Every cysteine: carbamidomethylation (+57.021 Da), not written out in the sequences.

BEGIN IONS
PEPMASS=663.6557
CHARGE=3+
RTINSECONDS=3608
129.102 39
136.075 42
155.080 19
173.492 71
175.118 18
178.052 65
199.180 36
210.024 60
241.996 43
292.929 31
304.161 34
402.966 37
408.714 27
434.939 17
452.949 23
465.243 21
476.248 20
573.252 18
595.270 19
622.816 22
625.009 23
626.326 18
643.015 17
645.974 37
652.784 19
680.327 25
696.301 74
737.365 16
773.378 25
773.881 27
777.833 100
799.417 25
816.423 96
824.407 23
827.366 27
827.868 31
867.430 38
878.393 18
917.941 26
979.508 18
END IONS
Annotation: 175.12 -> y1 +R; 304.16 -> y2 +E; 465.24 -> y8^2+; 622.82 -> y11^2+ +SID; 680.33 -> y12^2+ +D; 773.38 -> y14^2+ +SV; 917.94 -> y17^2+ +TST; 155.08 -> b2 +GP; 773.88 -> y14^2+ iso1
Top hit: GPTSTSVDSIDGTPVRDER [90%]
Precursor mass error: +0.3 ppm; Share of listed intensity explained: 16%; Protein: Regulation of nuclear pre-mRNA domain-containing protein 2 (Rprd2, Q6NXI6); Location: 730-748; Precursor neutral mass: 1987.945 Da; Residues the ladder does not order: G1-P2, T3-T5, S6-V7, S9-D11, G12-D17

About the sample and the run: The sample was prepared from Mus musculus. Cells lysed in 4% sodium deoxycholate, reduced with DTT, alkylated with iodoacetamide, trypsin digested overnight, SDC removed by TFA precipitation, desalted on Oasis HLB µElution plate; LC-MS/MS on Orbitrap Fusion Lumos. The peptides result from digestion with trypsin. Measured on Orbitrap Fusion Lumos (HCD).